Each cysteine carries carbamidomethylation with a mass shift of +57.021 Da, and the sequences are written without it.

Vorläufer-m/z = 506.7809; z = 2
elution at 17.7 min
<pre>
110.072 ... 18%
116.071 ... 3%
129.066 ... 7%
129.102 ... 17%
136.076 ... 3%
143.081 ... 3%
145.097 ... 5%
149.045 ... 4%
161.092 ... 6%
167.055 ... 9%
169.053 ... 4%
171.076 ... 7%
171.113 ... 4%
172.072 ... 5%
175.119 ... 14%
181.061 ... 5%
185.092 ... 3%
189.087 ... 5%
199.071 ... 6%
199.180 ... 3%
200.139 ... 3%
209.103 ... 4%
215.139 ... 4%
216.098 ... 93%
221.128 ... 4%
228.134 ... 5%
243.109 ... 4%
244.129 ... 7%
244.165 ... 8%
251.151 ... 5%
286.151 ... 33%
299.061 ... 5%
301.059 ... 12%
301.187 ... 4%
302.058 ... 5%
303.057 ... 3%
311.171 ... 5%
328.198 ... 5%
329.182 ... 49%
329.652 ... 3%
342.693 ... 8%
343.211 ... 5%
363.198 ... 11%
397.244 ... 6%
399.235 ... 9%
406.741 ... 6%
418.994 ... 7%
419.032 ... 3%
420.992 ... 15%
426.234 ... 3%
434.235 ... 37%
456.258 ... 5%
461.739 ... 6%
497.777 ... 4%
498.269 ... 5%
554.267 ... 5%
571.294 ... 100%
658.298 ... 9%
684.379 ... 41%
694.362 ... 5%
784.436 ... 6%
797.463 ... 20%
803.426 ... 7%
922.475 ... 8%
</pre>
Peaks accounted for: imm H 110.07, int. ST-CO 161.09, int. ST-H2O 171.08, y1 175.12, int. ST 189.09, b2-NH3 199.07, int. NL-CO 200.14, int. HA 209.10, b2 216.10, int. NL 228.13, int. IH 251.15, y5 2+ 286.15, a3 301.19, b3-H2O 311.17, b3 329.18, y6 2+ 342.69, y3 363.20, y7 2+ 399.24, y4 434.24, y8 2+ 456.26, parent-H2O 2+ 497.78, parent-NH3 2+ 498.27, y5-NH3 554.27, y5 571.29, y6 684.38, y7 797.46
Best candidate: TNLIHASTR
Estimated confidence: 99%
Formula: C42H73N15O14
Theoretical neutral mass: 1011.5461 Da
Intensity explained: 69%
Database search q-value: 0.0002
Protein: Histone H3 (Lys4) methyltransferase complex and RNA cleavage factor II complex, subunit SWD2 (A0A0F7SU95)
Taxon: Phaffia rhodozyma

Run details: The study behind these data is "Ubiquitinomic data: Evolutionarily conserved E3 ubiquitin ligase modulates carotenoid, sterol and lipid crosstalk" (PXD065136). Sample from Phaffia rhodozyma. Proteolysis was carried out with trypsin. Recorded with HCD fragmentation (instrument: Q Exactive HF-X).